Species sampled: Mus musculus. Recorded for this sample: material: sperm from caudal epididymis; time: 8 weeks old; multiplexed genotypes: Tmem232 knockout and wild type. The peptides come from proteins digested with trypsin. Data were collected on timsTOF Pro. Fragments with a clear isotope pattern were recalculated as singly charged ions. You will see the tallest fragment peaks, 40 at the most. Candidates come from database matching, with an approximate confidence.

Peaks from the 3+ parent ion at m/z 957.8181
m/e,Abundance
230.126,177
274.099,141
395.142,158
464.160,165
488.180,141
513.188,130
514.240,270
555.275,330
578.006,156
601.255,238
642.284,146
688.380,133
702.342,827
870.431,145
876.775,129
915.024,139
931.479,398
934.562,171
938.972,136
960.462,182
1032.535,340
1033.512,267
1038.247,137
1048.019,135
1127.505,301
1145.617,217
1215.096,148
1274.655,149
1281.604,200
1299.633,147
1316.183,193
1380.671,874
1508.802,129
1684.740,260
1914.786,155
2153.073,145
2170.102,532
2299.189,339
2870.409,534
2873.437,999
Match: FPLSEGAPAQEATVEAQLTSVEESPKR
Assignment confidence: 0.60
Lower-ranked matches: something else - 0.40
Fragment assignments: internal-PLSEGA = 555.275, b7 = 702.342, b9 = 870.431, y8 = 931.479, y9 = 1032.535, y10 = 1145.617, b13-H2O = 1281.604, b13 = 1299.633, b14-H2O = 1380.671, y20-NH3 = 2153.073, y20 = 2170.102